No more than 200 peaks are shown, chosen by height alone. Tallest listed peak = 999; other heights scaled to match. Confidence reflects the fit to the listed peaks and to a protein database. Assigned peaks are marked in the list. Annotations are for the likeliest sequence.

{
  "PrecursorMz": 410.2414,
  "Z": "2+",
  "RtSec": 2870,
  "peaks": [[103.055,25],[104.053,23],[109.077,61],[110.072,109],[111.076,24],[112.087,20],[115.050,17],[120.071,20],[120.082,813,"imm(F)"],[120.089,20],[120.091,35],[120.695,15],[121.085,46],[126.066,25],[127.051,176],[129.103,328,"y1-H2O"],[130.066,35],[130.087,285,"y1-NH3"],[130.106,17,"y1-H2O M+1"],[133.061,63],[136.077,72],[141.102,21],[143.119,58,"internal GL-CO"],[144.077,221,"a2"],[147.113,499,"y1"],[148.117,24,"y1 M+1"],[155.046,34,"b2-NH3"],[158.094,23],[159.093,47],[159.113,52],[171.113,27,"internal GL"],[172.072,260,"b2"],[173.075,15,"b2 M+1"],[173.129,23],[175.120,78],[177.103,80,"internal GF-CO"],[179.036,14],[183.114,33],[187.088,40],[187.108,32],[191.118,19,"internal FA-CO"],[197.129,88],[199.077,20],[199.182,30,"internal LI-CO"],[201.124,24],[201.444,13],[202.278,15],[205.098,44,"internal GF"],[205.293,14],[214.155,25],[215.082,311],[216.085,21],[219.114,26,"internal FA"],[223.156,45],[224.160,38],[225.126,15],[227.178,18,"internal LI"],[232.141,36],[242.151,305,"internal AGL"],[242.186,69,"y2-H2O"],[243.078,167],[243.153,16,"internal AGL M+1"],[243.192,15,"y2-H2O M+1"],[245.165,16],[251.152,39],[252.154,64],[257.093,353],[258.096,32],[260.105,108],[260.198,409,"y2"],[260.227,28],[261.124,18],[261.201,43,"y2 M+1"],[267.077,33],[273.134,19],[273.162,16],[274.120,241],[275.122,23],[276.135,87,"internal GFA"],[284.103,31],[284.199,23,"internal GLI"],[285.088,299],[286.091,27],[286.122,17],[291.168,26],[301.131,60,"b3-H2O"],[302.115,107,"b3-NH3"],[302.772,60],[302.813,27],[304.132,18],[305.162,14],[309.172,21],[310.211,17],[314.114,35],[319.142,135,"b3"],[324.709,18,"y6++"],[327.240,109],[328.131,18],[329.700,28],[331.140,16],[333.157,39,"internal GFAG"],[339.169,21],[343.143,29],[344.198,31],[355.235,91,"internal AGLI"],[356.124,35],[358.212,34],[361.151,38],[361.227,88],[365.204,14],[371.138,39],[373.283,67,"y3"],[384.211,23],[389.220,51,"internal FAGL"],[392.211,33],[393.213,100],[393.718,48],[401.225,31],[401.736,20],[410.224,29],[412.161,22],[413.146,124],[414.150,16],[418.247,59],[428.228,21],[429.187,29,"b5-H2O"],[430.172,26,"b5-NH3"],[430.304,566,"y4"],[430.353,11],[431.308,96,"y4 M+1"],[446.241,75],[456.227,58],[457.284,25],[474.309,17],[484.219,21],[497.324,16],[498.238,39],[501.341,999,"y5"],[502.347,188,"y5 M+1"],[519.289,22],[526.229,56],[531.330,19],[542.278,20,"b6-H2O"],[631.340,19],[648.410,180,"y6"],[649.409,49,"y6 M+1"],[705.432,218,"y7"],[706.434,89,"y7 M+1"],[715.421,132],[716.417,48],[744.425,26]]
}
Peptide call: NGFAGLIK (prob. 99%)
PTMs: none
Molecular formula: C38H62N10O10
Calculated monoisotopic mass: 818.4650 Da
Precursor error: +3.9 ppm
Explained intensity: 57%
Precursor neutral mass: 818.468 Da

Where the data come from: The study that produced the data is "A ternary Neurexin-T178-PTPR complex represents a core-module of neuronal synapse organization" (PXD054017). Species listed for the study: Mus musculus and Rattus norvegicus. enzyme=trypsin. Fragmentation | HCD.